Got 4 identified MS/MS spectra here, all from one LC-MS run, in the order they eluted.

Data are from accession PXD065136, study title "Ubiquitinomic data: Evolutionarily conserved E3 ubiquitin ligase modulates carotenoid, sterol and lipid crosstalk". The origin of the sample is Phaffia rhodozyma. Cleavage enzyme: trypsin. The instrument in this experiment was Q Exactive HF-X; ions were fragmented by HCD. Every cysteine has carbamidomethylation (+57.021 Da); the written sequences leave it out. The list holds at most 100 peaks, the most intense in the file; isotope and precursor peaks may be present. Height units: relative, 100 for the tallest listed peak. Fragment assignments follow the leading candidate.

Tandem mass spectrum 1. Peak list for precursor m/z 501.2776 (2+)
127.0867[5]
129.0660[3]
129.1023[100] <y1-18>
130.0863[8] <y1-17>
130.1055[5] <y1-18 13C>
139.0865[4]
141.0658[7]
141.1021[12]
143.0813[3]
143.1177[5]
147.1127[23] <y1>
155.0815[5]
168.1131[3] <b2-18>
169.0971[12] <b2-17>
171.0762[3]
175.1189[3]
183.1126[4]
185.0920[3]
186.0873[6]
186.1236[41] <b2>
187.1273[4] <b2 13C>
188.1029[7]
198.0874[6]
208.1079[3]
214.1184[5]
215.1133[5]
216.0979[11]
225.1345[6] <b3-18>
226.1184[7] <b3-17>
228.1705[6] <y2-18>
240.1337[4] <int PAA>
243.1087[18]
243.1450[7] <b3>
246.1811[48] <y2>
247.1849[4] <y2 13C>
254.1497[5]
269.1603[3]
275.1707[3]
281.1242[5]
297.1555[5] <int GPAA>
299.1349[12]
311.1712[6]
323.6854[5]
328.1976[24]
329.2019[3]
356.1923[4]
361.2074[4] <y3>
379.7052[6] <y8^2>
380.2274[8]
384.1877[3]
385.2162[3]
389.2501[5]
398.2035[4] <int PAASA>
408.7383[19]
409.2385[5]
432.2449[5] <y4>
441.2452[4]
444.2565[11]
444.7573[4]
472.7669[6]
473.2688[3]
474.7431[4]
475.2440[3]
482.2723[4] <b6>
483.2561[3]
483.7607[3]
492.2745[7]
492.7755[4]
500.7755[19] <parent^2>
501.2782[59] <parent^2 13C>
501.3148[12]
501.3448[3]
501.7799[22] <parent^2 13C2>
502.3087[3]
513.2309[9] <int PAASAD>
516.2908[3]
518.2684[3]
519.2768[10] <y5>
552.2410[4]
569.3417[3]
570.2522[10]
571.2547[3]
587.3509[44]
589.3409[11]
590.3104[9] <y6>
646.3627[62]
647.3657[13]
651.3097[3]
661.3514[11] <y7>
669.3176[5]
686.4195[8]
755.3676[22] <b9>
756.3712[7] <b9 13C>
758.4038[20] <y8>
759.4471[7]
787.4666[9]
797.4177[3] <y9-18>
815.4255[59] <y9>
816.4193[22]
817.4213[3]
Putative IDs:
1) GKGPAASADVK as its M+1 isotope (0.99)
Intensity explained: 52%; Taxon: Phaffia rhodozyma

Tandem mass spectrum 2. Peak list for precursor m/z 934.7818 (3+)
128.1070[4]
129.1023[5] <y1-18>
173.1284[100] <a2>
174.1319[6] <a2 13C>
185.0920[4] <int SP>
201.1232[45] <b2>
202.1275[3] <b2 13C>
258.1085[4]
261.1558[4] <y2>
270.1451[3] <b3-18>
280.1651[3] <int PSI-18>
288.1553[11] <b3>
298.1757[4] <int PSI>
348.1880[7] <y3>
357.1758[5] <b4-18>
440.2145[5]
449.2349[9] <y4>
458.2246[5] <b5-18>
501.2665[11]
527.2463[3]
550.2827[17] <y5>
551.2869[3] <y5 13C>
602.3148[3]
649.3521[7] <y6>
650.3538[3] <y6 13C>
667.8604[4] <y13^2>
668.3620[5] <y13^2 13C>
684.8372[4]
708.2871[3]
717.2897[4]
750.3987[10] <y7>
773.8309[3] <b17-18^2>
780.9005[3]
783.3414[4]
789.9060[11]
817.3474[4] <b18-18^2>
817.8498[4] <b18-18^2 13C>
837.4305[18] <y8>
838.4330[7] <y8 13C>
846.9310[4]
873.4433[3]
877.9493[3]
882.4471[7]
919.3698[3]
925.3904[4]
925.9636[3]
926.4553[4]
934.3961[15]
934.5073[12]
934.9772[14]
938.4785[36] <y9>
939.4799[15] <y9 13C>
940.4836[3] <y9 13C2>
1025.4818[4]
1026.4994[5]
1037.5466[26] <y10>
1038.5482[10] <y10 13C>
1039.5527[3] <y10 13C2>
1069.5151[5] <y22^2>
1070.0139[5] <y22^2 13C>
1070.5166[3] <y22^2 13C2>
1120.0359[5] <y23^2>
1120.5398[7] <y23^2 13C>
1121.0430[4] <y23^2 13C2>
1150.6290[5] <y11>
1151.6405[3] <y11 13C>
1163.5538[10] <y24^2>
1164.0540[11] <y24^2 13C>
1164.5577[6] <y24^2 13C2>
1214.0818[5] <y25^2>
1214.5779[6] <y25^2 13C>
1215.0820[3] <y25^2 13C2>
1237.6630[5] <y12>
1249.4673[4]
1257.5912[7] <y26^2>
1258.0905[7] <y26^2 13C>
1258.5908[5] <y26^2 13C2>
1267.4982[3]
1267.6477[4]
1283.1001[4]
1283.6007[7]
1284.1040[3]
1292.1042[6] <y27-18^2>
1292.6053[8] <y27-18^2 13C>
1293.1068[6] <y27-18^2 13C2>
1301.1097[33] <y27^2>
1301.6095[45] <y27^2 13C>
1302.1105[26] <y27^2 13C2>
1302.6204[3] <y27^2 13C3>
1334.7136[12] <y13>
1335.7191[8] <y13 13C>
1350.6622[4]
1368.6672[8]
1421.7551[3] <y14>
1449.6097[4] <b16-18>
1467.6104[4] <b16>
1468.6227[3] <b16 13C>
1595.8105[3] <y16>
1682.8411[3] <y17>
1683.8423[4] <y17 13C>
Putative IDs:
1) TVSSTSTSSSGHSSSSPSIVTSTVTTSNK as its M+1 isotope (0.99)
Intensity explained: 79%; Taxon: Phaffia rhodozyma

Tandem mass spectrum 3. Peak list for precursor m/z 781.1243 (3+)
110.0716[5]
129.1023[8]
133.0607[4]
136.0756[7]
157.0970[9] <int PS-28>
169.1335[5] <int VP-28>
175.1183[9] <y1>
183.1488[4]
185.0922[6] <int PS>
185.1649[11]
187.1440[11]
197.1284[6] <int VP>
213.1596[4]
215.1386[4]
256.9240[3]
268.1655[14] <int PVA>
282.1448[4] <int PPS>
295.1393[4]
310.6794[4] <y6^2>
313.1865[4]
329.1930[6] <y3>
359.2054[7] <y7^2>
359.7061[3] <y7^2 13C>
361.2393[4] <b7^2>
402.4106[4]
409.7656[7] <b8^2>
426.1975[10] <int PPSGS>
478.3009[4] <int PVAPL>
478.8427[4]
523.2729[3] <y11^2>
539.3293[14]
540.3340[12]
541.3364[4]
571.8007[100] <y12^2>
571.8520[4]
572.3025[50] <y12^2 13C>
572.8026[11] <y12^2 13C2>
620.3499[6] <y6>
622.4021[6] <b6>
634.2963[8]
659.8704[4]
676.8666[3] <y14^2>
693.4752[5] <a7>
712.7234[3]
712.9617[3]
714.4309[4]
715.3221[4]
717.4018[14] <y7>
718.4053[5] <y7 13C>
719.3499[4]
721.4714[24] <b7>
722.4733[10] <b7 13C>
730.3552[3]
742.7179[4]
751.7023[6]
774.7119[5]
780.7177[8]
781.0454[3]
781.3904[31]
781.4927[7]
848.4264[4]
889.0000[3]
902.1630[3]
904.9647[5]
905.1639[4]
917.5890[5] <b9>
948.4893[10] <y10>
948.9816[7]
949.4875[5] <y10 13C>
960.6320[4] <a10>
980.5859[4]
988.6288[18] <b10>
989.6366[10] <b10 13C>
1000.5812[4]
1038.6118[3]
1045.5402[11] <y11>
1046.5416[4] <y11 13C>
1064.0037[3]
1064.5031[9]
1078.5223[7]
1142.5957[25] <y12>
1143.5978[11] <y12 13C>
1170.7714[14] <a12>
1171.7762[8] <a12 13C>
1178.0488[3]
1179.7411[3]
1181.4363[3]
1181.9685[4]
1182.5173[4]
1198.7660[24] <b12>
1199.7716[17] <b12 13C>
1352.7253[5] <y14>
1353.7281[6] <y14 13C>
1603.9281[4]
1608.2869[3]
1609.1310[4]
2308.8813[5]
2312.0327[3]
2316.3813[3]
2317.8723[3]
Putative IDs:
1) RVVPVAVPVAPLPPSGSPPPPPGR as its M+1 isotope (0.99)
Intensity explained: 63%; Taxon: Phaffia rhodozyma

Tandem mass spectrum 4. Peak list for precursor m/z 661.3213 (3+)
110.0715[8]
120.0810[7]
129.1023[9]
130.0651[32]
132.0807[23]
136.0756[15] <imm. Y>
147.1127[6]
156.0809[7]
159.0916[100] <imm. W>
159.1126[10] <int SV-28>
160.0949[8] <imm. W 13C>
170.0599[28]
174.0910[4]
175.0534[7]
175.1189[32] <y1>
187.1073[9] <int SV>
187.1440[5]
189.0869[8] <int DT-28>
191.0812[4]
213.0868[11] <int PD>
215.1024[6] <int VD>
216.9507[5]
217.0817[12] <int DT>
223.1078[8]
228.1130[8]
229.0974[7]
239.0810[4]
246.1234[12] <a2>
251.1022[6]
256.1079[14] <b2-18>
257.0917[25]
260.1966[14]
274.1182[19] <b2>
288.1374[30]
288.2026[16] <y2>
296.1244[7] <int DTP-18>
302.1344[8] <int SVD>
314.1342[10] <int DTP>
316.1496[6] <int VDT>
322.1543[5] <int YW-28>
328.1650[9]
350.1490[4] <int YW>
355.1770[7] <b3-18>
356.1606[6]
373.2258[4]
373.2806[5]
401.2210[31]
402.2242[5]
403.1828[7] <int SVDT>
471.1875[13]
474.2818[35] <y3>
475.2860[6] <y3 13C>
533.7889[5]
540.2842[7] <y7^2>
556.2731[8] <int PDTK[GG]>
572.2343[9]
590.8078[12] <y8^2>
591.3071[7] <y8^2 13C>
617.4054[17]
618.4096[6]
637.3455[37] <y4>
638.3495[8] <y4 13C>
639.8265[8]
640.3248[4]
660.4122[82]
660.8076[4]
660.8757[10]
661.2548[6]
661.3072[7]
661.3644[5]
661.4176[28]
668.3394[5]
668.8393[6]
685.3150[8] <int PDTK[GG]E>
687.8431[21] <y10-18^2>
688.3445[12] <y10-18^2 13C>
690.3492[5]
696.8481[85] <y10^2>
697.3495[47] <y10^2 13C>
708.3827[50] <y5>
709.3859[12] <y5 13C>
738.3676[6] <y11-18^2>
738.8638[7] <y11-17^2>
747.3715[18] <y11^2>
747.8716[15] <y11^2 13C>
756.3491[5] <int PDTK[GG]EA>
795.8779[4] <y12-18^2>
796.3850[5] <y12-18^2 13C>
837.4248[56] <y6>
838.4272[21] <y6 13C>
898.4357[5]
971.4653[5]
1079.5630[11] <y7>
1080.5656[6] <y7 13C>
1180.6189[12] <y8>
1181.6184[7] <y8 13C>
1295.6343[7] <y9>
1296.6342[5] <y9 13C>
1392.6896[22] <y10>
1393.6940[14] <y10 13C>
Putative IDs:
1) WSVDTPDTK[GG]EAYWIR as its M+1 isotope (0.99)
Intensity explained: 63%; Taxon: Phaffia rhodozyma